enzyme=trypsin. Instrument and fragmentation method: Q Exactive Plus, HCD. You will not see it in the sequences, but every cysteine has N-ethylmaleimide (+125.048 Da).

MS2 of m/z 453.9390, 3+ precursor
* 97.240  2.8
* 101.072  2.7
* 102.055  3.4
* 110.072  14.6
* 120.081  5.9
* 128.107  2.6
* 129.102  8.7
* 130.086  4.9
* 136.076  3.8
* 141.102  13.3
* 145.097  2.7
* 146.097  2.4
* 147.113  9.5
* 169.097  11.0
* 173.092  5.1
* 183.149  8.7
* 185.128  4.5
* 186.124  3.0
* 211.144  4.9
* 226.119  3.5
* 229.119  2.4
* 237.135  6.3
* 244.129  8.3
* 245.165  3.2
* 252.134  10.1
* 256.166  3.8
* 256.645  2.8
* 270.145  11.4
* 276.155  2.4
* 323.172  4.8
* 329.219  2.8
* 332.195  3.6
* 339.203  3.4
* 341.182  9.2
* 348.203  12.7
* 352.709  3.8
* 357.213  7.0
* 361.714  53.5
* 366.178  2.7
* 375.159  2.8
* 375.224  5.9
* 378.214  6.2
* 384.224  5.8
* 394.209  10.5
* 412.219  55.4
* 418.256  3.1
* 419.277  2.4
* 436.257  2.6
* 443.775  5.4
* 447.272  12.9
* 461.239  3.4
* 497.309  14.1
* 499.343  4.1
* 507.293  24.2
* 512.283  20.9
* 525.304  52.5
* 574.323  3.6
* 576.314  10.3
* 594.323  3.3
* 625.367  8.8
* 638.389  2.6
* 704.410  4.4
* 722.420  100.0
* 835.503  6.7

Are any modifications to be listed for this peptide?
Nope.

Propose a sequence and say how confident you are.
1. PATAALIPLHVEK: 0.99

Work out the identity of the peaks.
imm(E) 102.06
imm(H) 110.07
y_1-H2O 129.10
y_1-NH3 130.09
a_2 141.10
int AT-CO 145.10
y_1 147.11
b_2 169.10
int AT 173.09
int IP-CO 183.15
int AL 185.13
int IP 211.14
int ATA-H2O 226.12
int VE 229.12
int HV 237.14
int ATA 244.13
b_3-H2O 252.13
int AAL 256.17
y_4++ 256.65
b_3 270.15
y_2 276.16
b_4-H2O 323.17
b_4 341.18
int PLH 348.20
y_6-H2O++ 352.71
y_3-H2O 357.21
y_6++ 361.71
int HVE 366.18
y_3 375.22
a_5 384.22
b_5-H2O 394.21
b_5 412.22
y_7++ 418.26
int PLHV 447.27
a_6 497.31
b_6-H2O 507.29
y_4 512.28
b_6 525.30
int PLHVE 576.31
y_5 625.37
b_7 638.39
y_6-H2O 704.41
y_6 722.42
y_7 835.50

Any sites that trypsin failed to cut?
No site was missed.

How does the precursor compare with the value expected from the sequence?
With a calculated m/z of 453.9380, the error comes to +2.2 ppm.